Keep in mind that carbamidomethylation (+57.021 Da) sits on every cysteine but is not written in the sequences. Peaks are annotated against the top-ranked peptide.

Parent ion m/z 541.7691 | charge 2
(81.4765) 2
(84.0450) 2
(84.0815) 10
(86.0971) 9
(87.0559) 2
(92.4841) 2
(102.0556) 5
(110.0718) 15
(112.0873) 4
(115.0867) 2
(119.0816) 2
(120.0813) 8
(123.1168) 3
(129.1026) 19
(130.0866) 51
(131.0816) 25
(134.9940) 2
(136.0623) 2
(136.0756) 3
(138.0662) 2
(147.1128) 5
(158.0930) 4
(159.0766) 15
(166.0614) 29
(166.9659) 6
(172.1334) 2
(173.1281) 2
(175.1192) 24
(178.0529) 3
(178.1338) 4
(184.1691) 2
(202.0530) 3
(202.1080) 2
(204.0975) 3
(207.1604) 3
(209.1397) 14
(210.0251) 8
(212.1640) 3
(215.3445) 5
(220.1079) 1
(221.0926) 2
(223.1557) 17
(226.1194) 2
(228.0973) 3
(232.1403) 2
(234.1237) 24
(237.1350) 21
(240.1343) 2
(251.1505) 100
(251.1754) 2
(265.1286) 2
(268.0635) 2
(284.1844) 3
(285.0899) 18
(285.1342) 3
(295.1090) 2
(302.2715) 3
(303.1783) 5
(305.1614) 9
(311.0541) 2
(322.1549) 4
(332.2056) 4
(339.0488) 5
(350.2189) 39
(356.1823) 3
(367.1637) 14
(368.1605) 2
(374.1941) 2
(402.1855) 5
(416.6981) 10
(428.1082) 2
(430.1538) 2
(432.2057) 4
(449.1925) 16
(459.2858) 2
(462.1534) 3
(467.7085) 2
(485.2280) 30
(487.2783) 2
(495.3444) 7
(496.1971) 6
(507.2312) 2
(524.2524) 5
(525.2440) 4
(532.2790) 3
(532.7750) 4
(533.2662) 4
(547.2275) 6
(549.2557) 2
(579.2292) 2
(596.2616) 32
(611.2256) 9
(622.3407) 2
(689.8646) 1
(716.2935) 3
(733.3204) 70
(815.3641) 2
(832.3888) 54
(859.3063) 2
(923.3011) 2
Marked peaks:
y1: 175.1192
y2: 232.1403
y4: 449.1925
y5: 596.2616
y6: 733.3204
y6²⁺: 367.1637
y7: 832.3888
y7²⁺: 416.6981
y8²⁺: 485.2280
b2: 251.1505
b3: 350.2189
b4: 487.2783
y1-NH3: 158.0930
y5-NH3: 579.2292
y6-NH3: 716.2935
y7-NH3: 815.3641
b3-H2O: 332.2056
a2: 223.1557
a4: 459.2858
int HV-CO: 209.1397
int HV: 237.1350
int HF: 285.1342
int HVH: 374.1941
Imm-L/I: 86.0971
Imm-H: 110.0718
Imm-R-NH3: 112.0873
Imm-F: 120.0813
Putative IDs:
* LHVHFGCGR [very strong, 99%]
Mods: only the fixed ones | Formula: C47H71N17O11S | Calculated monoisotopic mass: 1081.5240 Da | Mass error: -0.3 ppm | Matched intensity: 56% | Backbone bonds with an ion: 7 of 8 | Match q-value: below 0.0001 | Source protein: Mannitol 1-phosphate dehydrogenase (MPDH1, D7FMJ8) | Location: 142-150 | Neutral mass: 1081.524 Da | Order not fixed by the main ion series: G6-C7

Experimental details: The sample is from Ectocarpus siliculosus. The sample: strain: Ec32; material: histones from isolated nuclei; extract: acid-extracted histones, SDS-PAGE gel band, protease digest. Proteolysis was carried out with trypsin. The peptide ions were fragmented by HCD; the mass spectrometer was Q Exactive HF-X.